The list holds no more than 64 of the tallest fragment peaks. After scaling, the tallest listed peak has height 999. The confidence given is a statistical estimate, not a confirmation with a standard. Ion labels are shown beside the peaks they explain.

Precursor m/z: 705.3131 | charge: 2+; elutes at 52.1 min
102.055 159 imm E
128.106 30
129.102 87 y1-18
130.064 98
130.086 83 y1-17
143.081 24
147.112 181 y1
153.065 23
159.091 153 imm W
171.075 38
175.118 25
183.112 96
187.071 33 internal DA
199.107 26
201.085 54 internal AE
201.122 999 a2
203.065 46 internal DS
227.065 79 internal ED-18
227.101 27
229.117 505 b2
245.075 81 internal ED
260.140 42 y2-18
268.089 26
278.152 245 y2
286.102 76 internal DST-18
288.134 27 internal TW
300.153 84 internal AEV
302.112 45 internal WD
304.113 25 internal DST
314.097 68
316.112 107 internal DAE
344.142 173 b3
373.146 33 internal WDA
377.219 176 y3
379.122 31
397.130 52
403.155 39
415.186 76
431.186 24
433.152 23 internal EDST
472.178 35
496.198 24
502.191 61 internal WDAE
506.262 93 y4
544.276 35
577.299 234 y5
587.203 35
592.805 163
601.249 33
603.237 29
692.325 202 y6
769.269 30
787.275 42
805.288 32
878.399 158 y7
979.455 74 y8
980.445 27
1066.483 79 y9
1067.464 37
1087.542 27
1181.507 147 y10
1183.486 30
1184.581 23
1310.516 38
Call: VEDSTWDAEVMK 99%
Modified residues: none | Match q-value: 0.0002 | Precursor neutral mass: 1408.612 Da

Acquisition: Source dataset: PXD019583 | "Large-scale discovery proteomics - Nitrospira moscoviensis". Biological source: Nitrospira moscoviensis. The peptides come from proteins digested with trypsin. Data were collected on Q Exactive.